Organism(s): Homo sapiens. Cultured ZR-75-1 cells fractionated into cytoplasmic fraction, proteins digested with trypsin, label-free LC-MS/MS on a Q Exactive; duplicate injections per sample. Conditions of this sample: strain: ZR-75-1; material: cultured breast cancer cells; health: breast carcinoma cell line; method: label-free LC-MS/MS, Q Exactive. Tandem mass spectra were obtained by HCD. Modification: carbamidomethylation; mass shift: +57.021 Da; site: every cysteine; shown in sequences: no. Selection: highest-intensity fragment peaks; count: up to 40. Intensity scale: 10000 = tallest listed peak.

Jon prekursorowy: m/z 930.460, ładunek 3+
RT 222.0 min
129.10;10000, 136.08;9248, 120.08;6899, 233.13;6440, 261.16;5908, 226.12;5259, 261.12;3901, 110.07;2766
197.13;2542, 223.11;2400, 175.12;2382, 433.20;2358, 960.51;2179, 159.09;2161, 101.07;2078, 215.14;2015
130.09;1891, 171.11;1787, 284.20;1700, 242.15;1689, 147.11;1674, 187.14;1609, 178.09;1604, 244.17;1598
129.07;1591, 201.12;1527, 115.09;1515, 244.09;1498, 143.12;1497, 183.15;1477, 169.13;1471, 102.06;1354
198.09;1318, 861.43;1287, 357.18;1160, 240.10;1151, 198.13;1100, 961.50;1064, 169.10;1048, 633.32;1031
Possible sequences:
- YSPYYNTIDDLKDQIVDLTVGN[+0.9840]NK (prob. 80%)
- YSPYYNTIDDLKDQIVDLTVGNN[+0.9840]K (prob. 10%)
Protein: Keratin, type I cytoskeletal 9 (KRT9, P35527)
Observed mass: 2788.358 Da
Annotated peaks (best match):
129.10  y1-H2O+
136.08  Y immonium
261.16  y2+
223.11  a2+
433.20  y4+
960.51  y9+
101.07  Q immonium
130.09  y1-NH3+
147.11  y1+
861.43  y8+
357.18  internal-DQI
633.32  y6+